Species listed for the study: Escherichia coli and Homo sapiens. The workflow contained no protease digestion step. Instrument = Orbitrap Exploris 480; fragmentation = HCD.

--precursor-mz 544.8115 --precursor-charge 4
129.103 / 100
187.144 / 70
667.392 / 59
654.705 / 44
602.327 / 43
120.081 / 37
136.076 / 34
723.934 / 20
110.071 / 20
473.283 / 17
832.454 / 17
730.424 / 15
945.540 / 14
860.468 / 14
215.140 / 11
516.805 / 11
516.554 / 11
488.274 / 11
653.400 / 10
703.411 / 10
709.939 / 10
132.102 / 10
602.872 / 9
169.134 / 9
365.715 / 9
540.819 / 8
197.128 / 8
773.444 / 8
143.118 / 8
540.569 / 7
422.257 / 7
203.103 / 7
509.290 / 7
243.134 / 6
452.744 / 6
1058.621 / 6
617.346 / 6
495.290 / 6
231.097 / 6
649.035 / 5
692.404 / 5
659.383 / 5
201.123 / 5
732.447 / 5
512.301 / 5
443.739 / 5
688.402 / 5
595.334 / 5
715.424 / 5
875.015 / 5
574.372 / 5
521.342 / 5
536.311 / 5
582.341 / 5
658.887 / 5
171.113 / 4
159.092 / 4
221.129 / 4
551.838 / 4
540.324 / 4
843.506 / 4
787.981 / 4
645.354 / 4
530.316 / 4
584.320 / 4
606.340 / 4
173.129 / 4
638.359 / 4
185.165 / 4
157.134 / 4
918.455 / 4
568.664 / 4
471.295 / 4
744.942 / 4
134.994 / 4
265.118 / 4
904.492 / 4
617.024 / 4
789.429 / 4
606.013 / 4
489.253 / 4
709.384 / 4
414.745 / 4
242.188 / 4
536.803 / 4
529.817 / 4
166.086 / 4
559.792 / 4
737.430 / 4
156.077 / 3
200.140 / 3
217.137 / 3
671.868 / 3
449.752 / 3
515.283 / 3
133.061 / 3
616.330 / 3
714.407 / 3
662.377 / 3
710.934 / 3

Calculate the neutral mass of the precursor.
Take the m/z, subtract 1.00728, multiply what remains by 4, and you get 2175.217 Da.

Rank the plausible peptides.
1. TIFIRGGNKMIIEEAKRSL (very high, 99%)

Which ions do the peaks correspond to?
132.102,y1
574.372,y5
703.411,y6
832.454,y7
945.540,y8
1058.621,y9
529.817,y9²⁺
595.334,y10²⁺
659.383,y11²⁺
654.705,y17³⁺
692.404,y18³⁺
215.140,b2
201.123,y2-H2O
197.128,b2-H2O
187.144,a2
120.081,immonium F
530.316,y9²⁺ M+1

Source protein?
T-complex protein 1 subunit epsilon (CCT5, P48643, Homo sapiens), residues 384 to 402.

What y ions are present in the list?
y1, y5, y6, y7, y8, y9, y10, y11, y17 and y18.